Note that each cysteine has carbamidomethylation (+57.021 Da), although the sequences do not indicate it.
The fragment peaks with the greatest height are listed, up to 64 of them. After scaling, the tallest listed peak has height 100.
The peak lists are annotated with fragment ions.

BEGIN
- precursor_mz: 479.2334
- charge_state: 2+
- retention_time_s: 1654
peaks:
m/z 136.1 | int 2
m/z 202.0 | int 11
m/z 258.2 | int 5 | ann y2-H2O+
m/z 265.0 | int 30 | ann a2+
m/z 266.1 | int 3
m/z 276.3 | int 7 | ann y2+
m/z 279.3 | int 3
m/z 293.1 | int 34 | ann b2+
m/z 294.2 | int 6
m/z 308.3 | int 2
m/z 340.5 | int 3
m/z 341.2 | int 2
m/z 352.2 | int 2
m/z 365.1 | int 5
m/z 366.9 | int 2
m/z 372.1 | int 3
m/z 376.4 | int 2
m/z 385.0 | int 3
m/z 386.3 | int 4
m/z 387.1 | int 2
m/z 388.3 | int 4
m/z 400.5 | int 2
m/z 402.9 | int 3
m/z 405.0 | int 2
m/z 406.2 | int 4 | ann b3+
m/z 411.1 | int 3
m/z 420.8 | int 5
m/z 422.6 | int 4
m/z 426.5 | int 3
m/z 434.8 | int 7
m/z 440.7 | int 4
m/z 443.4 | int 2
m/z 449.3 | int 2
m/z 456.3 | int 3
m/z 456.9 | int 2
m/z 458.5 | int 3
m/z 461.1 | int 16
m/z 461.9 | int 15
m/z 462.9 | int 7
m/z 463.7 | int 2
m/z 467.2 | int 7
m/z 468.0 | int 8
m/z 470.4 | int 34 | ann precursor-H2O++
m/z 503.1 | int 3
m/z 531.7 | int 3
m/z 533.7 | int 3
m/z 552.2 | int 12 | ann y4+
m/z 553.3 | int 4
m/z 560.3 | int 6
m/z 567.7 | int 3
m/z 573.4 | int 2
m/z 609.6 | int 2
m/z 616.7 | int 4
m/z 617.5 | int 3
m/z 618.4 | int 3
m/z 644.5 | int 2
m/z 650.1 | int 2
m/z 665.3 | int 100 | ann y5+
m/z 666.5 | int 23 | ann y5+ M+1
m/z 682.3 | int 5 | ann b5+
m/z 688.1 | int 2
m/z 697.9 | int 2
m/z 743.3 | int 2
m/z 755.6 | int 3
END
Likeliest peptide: YELFEEK [95%]
PTMs: none
Calculated mass: 956.4491 Da
Precursor mass error: +3.3 ppm
Share of listed intensity explained: 55%
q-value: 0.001
Protein match: Peptidase M20/M25/M40, putative (Tb06.28F21.350, Q581E8)
Measured neutral mass: 956.452 Da
Order not shown by the fragments: Y1-E2, F4-E5, E6-K7

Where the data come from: Organism: Trypanosoma brucei. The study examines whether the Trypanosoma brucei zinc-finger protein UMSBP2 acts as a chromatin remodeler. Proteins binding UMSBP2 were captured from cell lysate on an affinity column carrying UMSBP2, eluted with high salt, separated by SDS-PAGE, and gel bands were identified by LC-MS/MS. Proteins were proteolysed with trypsin. Acquisition: CID on LTQ Orbitrap. Fragments were measured at unit resolution, so match them within 0.5 m/z.